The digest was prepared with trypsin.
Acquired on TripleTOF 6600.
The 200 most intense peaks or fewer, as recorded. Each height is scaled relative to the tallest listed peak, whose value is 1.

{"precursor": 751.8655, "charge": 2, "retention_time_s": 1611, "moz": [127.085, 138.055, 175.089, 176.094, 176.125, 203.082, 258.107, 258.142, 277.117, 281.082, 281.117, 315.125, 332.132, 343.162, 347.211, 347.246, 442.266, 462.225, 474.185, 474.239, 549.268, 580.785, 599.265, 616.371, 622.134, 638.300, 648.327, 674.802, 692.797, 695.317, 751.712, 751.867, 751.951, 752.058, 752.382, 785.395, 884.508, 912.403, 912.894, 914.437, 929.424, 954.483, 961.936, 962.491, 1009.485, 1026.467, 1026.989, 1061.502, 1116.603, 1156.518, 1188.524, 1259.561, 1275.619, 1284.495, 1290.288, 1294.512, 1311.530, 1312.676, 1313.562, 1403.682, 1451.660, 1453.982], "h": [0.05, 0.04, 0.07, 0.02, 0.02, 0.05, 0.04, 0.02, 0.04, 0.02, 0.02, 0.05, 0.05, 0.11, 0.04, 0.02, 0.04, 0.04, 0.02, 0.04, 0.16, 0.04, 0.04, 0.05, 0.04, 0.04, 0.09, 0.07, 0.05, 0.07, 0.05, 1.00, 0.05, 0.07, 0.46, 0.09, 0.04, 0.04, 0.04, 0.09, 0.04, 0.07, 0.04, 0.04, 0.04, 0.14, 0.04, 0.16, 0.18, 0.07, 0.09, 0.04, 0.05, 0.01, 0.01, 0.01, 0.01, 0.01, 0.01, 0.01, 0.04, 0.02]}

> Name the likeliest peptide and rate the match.
INDVFEHVSDATR (confidence 99%)

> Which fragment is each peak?
751.867 precursor++ | 549.268 y5+ | 1061.502 y9+ | 343.162 b3+ | 648.327 y6+ | 785.395 y7+ | 914.437 y8+ | 695.317 y12++ | 954.483 b8+ | 1156.518 b10+ | 1275.619 y11+ | 462.225 y4+ | 580.785 y10++ | 638.300 y11++

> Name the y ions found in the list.
y4, y5, y6, y7, y8, y9, y10, y11 and y12.